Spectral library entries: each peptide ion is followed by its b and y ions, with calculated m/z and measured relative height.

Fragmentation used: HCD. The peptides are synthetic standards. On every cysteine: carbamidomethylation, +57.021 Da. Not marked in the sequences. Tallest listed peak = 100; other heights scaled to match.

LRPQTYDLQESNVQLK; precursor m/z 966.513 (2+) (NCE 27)
147.113 [30] y1
260.197 [73] y2
270.192 [67] b2
388.255 [67] y3
487.324 [24] y4
495.304 [9] b4
558.296 [12] b9(2+)
596.352 [12] b5
601.367 [18] y5
622.817 [21] b10(2+)
666.333 [24] b11(2+)
688.399 [30] y6
723.355 [42] b12(2+)
759.415 [21] b6
772.889 [88] b13(2+)
817.441 [15] y7
831.920 [30] y14(2+)
836.918 [64] b14(2+)
874.442 [100] b7
893.460 [52] b15(2+)
945.500 [18] y8
987.526 [36] b8
1058.584 [58] y9
1115.584 [42] b9
1173.611 [6] y10
1244.627 [55] b10
1331.659 [18] b11
1437.722 [6] y12
1445.702 [39] b12
1544.770 [64] b13
1662.833 [36] y14
1672.829 [58] b14
1785.913 [15] b15

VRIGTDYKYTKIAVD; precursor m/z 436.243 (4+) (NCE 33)
134.045 [100] y1
233.113 [8] y2
256.177 [23] b2
321.682 [3] b6(2+)
369.261 [4] b3
426.282 [16] b4
469.271 [5] y8(2+)
480.273 [3] b12(3+)
503.952 [11] b13(3+)
527.330 [10] b5
548.793 [8] b9(2+)
550.803 [3] y9(2+)
599.317 [8] b10(2+)
608.316 [6] y10(2+)
642.357 [72] b6
646.377 [3] y6
663.364 [16] b11(2+)
755.425 [9] b13(2+)
805.420 [14] b7
809.440 [5] y7
933.515 [5] b8

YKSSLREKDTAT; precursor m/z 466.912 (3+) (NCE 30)
120.066 [30] y1
191.103 [6] y2
292.166 [14] b2
379.198 [3] b3
467.254 [58] y8(2+)
496.780 [2] b8(2+)
510.770 [4] y9(2+)
554.286 [100] y10(2+)
604.817 [6] b10(2+)
618.333 [45] y11(2+)
640.336 [16] b11(2+)
1107.564 [1] y10

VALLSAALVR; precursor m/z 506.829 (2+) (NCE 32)
171.113 [40] b2
175.119 [8] y1
274.187 [3] y2
284.197 [33] b3
387.271 [4] y3
397.281 [1] b4
458.309 [11] y4
529.346 [21] y5
616.378 [100] y6
729.462 [55] y7
842.546 [31] y8
913.583 [16] y9

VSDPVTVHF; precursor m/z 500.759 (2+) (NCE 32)
166.086 [5] y1
187.108 [26] b2
302.135 [8] b3
303.145 [100] y2
350.195 [47] y6(2+)
399.187 [3] b4
402.214 [18] y3
407.708 [4] y7(2+)
503.261 [37] y4
599.304 [3] b6
602.330 [19] y5
699.382 [84] y6
814.409 [22] y7
901.441 [31] y8